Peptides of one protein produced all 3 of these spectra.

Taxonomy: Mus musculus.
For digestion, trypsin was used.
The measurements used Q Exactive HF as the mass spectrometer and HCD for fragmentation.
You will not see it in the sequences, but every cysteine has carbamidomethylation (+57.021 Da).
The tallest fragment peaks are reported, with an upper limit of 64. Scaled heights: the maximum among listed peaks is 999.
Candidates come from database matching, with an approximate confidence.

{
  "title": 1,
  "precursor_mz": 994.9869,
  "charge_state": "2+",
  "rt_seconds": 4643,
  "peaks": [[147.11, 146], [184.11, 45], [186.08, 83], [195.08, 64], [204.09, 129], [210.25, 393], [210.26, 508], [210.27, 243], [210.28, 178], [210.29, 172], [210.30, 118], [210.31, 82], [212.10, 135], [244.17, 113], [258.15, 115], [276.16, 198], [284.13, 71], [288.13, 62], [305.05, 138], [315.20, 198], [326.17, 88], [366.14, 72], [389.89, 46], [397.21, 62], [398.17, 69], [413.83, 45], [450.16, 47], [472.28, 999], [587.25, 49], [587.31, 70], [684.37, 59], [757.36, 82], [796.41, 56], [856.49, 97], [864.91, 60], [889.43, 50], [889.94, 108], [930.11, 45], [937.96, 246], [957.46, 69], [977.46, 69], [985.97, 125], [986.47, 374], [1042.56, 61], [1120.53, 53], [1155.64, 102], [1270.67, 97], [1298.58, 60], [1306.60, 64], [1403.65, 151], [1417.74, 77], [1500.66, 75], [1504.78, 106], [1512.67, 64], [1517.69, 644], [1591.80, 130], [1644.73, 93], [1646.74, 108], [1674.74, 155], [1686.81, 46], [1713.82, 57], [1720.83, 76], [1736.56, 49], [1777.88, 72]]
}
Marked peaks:
y1	147.11
a2	184.11
b2-17	195.08
b2	212.10
y2-18	258.15
y2	276.16
internal PGE	284.13
internal LDP	326.17
b4	398.17
y4	472.28
y5	587.31
y14^2	796.41
y7	856.49
y16^2	889.43
y17^2	937.96
precursor-18^2	985.97
precursor-17^2	986.47
y9	1042.56
y10	1155.64
y11	1270.67
y12	1417.74
b14-17	1500.66
y13	1504.78
b14	1517.69
y14	1591.80
b16	1713.82
y15	1720.83
Proposed peptides:
1. NPGESSFDLADRLDPVEK (99%)

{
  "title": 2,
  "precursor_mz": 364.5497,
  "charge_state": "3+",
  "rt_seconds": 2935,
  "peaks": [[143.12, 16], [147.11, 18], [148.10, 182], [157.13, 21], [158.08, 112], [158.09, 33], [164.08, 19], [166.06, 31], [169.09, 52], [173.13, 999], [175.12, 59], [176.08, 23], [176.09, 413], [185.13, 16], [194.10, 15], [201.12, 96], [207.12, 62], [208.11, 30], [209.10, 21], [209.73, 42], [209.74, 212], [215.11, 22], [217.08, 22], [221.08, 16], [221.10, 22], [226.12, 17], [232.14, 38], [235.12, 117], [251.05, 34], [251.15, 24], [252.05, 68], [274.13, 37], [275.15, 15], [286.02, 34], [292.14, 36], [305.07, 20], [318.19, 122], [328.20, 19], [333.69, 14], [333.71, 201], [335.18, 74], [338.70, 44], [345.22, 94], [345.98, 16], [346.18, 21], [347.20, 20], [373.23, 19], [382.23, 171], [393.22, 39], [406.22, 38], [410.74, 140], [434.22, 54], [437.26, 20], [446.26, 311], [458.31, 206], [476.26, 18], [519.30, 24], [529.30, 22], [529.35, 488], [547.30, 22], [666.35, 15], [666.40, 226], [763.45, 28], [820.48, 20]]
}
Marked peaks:
internal LA-28	157.13
y1-17	158.09
a2	173.13
y1	175.12
internal LA	185.13
b2	201.12
internal PH-28	207.12
internal HA	209.10
y2-17	215.11
internal AGP	226.12
y2	232.14
internal PH	235.12
internal GPH	292.14
y3-17	328.20
y6^2	333.71
y3	345.22
y7^2	382.23
y8^2	410.74
y9^2	446.26
y4	458.31
y5	529.35
y6	666.40
y7	763.45
y8	820.48
Proposed peptides:
1. SLAGPHAILGR (99%)

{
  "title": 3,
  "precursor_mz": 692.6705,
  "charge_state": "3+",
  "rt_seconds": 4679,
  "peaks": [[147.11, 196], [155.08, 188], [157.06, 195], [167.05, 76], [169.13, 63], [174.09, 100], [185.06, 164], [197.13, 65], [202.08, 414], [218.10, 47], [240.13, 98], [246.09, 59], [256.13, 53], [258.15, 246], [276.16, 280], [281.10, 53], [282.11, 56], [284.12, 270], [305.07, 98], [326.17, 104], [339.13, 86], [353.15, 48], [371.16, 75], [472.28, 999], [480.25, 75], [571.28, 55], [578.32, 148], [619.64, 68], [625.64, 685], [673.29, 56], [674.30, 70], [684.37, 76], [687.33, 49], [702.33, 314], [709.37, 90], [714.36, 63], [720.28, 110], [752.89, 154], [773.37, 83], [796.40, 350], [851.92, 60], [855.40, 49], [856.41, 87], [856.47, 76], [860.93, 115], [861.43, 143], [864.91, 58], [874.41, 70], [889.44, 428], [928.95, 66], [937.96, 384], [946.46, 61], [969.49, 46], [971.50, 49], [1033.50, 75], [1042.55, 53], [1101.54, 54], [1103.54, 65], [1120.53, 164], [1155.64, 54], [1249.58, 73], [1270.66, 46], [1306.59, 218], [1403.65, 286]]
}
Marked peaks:
y1	147.11
internal PG	155.08
internal PV-28	169.13
a2	174.09
b2-17	185.06
internal PV	197.13
b2	202.08
y2-18	258.15
y2	276.16
b3-17	282.11
internal PGE	284.12
internal LDP	326.17
b4-17	339.13
internal PGES	371.16
y4	472.28
y10^2	578.32
y17^3	625.64
y12^2	709.37
y13^2	752.89
y14^2	796.40
y15-18^2	851.92
y15^2	860.93
y15^2 iso1	861.43
y16^2	889.44
y17-18^2	928.95
y17^2	937.96
y9	1042.55
y10	1155.64
y11	1270.66
Proposed peptides:
1. SNPGESSFDLADRLDPVEK (99%)

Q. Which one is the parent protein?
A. Extracellular superoxide dismutase [Cu-Zn] (Sod3, O09164).

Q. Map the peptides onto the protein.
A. SNPGESSFDLADRLDPVEK (20-38), NPGESSFDLADRLDPVEK (21-38), SLAGPHAILGR (180-190).

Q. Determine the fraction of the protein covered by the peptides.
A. covered=30; length=251 residues; coverage=12%